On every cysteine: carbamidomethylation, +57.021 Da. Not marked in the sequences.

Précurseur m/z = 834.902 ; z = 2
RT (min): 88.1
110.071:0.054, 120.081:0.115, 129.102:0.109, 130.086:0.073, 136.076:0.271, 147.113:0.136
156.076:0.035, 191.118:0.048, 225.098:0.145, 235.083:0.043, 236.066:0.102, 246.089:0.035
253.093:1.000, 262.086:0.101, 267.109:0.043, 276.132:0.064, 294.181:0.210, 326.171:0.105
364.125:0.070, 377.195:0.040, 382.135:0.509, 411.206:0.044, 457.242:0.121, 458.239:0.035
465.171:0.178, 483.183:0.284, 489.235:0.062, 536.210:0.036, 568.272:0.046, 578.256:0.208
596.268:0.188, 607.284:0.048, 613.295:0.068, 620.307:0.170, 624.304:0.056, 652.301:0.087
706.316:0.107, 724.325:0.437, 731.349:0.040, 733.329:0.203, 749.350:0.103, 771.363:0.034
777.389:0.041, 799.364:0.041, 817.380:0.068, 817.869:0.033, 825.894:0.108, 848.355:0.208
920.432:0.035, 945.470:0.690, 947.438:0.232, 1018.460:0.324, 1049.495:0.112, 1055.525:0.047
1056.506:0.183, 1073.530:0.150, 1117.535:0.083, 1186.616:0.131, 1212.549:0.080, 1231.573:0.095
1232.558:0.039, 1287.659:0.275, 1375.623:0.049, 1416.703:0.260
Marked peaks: 147.113 is y1+ | 294.181 is y2+ | 457.242 is y3+ | 620.307 is y4+ | 749.350 is y5+ | 945.470 is y7+ | 1073.530 is y8+ | 1186.616 is y9+ | 1287.659 is y10+ | 1416.703 is y11+ | 777.389 is y12++ | 253.093 is b2+ | 382.135 is b3+ | 483.183 is b4+ | 596.268 is b5+ | 724.325 is b6+ | 1049.495 is b9+ | 1212.549 is b10+ | 1375.623 is b11+ | 129.102 is y1-H2O+ | 130.086 is y1-NH3+ | 1055.525 is y8-H2O+ | 1056.506 is y8-NH3+ | 235.083 is b2-H2O+ | 364.125 is b3-H2O+ | 465.171 is b4-H2O+ | 578.256 is b5-H2O+ | 706.316 is b6-H2O+ | 225.098 is a2+ | 568.272 is a5+ | 825.894 is prec-H2O++ | 267.109 is int(HE) | 326.171 is int(PVE) | 489.235 is int(PVEY) | 652.301 is int(PVEYY) | 799.364 is int(PVEYYF) | 110.071 is imm H | 120.081 is imm F | 136.076 is imm Y
Possible identities:
#1 DHETLQPVEYYFK, near certain, 99%
PTMs: none
Chemical formula: C78H109N17O24
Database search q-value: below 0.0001
Residues whose order the peaks leave open: P7-V8
Looks chimeric with: AFGYNVAVDGPSDAMR/2 at m/z 835.39, with 276.132 is b3+ | 377.195 is y3+ | 733.329 is y7+ | 848.355 is y8+ | 1018.460 is y10+ | 1117.535 is y11+ | 1231.573 is y12+

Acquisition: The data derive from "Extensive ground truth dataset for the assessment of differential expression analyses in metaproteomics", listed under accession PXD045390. Cleavage enzyme: trypsin. Instrument: Orbitrap Exploris 480 (fragmentation by HCD).